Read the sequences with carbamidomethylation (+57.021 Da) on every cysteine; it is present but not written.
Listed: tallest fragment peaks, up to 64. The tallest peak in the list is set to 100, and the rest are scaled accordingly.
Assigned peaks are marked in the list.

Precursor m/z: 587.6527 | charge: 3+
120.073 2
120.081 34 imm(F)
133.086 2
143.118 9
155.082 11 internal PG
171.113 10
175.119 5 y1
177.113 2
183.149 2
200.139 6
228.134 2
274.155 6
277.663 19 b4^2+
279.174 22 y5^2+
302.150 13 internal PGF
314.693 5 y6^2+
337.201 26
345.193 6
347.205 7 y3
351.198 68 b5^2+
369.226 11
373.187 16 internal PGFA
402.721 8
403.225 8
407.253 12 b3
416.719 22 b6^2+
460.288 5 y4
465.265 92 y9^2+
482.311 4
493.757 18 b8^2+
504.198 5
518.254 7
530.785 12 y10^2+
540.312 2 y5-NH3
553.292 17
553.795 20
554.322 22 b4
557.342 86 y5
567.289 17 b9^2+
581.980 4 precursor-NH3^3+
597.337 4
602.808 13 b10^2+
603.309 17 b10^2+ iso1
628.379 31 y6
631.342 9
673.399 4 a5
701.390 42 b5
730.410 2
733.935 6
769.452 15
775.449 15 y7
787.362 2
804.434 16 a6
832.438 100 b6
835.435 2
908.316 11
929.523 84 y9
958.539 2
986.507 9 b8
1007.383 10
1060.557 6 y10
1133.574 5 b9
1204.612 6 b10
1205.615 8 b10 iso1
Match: RLHFFMPGFAPLTAR (prob. 0.99)
Formula: C84H125N23O17S
Mass error: +1.0 ppm
Bonds covered: 10 of 14
Source protein: Tubulin beta-3 chain (TUBB3, Q13509)
Protein positions: 262-276
Taxon: Homo sapiens
Measured neutral mass: 1759.936 Da

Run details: In terms of species, the sample is from Homo sapiens. Ion dissociation was performed by HCD.